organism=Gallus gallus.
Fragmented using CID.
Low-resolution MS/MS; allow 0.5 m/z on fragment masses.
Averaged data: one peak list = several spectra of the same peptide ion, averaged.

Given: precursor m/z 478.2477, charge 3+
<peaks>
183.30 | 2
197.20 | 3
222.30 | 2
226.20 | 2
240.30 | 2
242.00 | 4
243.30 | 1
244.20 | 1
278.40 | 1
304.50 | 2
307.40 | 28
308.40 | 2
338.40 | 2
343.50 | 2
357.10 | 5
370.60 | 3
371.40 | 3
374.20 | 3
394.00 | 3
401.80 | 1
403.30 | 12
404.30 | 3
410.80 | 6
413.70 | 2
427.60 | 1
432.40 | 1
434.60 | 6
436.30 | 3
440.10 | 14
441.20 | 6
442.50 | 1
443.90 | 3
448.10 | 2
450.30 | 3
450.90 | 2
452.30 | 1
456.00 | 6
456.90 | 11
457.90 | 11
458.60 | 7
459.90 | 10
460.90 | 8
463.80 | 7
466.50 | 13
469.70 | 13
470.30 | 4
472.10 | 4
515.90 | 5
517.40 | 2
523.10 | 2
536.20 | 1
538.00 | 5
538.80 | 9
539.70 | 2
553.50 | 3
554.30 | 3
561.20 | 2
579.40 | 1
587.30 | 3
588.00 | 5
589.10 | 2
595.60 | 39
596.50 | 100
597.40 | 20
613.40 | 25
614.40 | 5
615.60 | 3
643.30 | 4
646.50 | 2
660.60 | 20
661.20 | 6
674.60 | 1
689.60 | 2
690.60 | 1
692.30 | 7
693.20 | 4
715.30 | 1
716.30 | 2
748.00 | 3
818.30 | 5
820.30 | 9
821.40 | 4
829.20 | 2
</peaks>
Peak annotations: 307.40 (y5^2), 357.10 (b3), 403.30 (y3), 404.30 (y3 iso1), 538.80 (y9^2), 596.50 (y10^2), 613.40 (y5), 614.40 (y5 iso1), 660.60 (y11^2), 692.30 (b6), 693.20 (b6 iso1), 820.30 (b7), 821.40 (b7 iso1)
Peptide candidates: {"IKDCCEKPIVER": "99%"}
Modifications: none
Elemental formula: C60H105N17O19S2
Monoisotopic mass: 1431.7214 Da
Matched intensity: 42%
Bond coverage: 6 of 11
Protein: Albumin (ALB, P19121)